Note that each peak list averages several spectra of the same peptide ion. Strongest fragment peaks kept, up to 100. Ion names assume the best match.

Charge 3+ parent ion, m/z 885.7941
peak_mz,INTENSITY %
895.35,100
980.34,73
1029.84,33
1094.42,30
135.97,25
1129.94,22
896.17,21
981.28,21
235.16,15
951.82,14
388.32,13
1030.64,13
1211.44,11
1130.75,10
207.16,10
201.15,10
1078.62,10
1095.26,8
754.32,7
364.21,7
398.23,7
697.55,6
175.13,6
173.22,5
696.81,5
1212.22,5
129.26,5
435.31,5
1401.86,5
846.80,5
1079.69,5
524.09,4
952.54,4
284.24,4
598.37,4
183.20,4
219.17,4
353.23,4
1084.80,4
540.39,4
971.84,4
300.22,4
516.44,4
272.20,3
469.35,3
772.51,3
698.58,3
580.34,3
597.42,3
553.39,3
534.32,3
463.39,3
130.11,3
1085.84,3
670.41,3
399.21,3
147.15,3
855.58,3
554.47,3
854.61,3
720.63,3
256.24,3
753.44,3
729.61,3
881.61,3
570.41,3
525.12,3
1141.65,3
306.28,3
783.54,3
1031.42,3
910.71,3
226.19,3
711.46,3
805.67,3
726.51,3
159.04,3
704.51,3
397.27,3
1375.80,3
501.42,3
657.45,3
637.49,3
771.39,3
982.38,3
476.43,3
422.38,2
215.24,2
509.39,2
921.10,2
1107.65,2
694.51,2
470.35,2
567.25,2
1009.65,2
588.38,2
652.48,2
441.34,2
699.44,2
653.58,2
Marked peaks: 175.13 y1 +R, 388.32 y3 +VN, 657.45 y6 +PGD, 771.39 y7 +N, 1078.62 y10 +PPI, 895.35 y16^2, 951.82 y17^2 +L, 980.34 y18^2 +G, 1029.84 y19^2 +V, 1094.42 y20^2 +E, 1129.94 y21^2 +A, 1211.44 y22^2 +Y, 235.16 b2 +YA, 398.23 b3 +Y, 469.35 b4 +A, 598.37 b5 +E, 272.20 y2-17, 207.16 a2, 1079.69 y10 iso1
First choice: YAYAEVGLPWLSARPPINPGDVNR (confidence 0.99)
PTMs: none
Molecular formula: C122H183N33O34
Monoisotopic mass: 2654.3605 Da
Bond coverage: 12 of 23

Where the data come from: The sample was sourced from Zea mays. Fragmentation | HCD. Expect fragment mass errors of up to 0.5 m/z.